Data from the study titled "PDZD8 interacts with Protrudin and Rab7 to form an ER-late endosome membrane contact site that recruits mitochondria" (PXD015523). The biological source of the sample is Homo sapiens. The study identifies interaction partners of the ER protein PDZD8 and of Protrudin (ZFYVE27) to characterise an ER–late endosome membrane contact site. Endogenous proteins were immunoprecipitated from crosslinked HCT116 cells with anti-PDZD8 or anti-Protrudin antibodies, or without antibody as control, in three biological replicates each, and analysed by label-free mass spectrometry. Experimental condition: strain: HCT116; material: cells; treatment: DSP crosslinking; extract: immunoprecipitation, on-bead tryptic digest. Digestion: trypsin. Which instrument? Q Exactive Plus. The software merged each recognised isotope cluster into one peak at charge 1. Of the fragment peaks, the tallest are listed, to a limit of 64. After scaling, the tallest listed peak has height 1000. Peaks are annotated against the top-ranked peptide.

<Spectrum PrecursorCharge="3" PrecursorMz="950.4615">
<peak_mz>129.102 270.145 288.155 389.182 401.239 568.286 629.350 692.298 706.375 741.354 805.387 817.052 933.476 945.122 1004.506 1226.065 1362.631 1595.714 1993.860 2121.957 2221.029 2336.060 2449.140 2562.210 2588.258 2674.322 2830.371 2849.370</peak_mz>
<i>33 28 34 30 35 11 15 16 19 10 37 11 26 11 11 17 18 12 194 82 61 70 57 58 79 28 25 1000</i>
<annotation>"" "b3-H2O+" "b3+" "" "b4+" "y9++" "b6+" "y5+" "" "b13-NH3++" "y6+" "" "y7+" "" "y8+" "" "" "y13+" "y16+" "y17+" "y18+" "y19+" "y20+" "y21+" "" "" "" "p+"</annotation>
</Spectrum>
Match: SSILLDVKPWDDETDMAKLEEC(cam)VR
Chance of being right: 0.99
Next best: nothing close
Mods: carbamidomethylation on C22
Elemental formula: C122H197N31O43S2
Precursor mass error: +0.1 ppm
Cleavages seen: 12 of 23
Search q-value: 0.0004
Protein: Elongation factor 1-beta (EEF1B2, P24534)
Residues: 140-163
Organism: Homo sapiens